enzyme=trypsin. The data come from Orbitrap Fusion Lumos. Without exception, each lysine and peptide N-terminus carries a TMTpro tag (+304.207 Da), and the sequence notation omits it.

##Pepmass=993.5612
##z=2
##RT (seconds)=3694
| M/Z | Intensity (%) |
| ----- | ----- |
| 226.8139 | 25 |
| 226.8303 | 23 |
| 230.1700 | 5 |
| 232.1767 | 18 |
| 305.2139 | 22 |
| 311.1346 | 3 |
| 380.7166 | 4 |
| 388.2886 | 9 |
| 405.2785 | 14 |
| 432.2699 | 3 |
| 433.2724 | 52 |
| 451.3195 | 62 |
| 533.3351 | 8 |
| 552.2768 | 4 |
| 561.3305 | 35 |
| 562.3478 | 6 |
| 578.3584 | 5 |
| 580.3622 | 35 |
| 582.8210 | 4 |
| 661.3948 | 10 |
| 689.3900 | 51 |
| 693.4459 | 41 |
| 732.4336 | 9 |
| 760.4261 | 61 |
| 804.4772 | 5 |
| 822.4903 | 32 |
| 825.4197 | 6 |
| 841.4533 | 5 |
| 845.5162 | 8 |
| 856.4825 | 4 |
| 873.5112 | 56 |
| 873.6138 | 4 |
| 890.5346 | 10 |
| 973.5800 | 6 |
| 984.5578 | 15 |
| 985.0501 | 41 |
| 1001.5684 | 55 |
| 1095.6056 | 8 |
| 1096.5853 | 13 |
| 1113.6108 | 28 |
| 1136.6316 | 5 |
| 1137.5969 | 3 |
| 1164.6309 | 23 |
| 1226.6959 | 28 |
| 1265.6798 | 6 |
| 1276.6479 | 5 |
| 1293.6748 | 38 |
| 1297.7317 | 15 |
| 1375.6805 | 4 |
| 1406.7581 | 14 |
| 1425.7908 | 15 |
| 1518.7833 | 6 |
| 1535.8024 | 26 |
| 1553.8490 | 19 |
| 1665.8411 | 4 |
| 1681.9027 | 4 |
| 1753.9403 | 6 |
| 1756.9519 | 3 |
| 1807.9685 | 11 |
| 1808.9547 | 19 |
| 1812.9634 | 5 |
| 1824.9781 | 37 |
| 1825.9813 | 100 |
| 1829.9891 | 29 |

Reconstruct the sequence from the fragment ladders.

Precursor m/z = 993.5612, charge = 2+, neutral mass = 1985.108 Da.

We read the y series from the C-terminus, starting from water plus a proton (19.018):
y1 451.3195: +432.3017 = K(+304.21)
y2 580.3622: +129.0427 = E
y3 693.4459: +113.0837 = L/I
y4 822.4903: +129.0444 = E
y6 1113.6108: +291.1205 = maybe Q + Y; order not shown
y7 1226.6959: +113.0851 = L/I
y8 1297.7317: +71.0358 = A
y9 1425.7908: +128.0591 = Q
y10 1553.8490: +128.0582 = Q
Remaining mass between the last y ion and MH+: 432.27 = Q with the terminal +304.21

b ladder as read from the N-terminus, with a proton (1.007) as the base:
b1 433.2724: +432.2651 = Q with the terminal +304.21
b2 561.3305: +128.0581 = Q
b3 689.3900: +128.0595 = Q
b4 760.4261: +71.0361 = A
b5 873.5112: +113.0851 = L/I
b6 1001.5684: +128.0572 = Q
b7 1164.6309: +163.0625 = Y
b8 1293.6748: +129.0439 = E
b9 1406.7581: +113.0833 = L/I
b10 1535.8024: +129.0443 = E
Gap between the last b ion and the whole peptide (MH+, less water): 432.30 = K(+304.21)

Peptide: QQQALQYELEK | calculated mass: 1985.108 Da. Note that the steps do not separate L from I.

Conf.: 0.99
Ion assignments:
  451.32 y1
  580.36 y2
  693.45 y3
  822.49 y4
  1113.61 y6
  1226.70 y7
  1297.73 y8
  1425.79 y9
  1553.85 y10
  433.27 b1
  561.33 b2
  689.39 b3
  760.43 b4
  873.51 b5
  1001.57 b6
  1164.63 b7
  1293.67 b8
  1406.76 b9
  1535.80 b10
  562.35 y2-18
  804.48 y4-18
  1095.61 y6-18
  1096.59 y6-17
  856.48 b5-17
  1276.65 b8-17
  1518.78 b10-17
  405.28 a1
  533.34 a2
  661.39 a3
  732.43 a4
  845.52 a5
  973.58 a6
  1136.63 a7
  1265.68 a8
  984.56 p-18^2
  985.05 p-17^2
  305.21 intact tag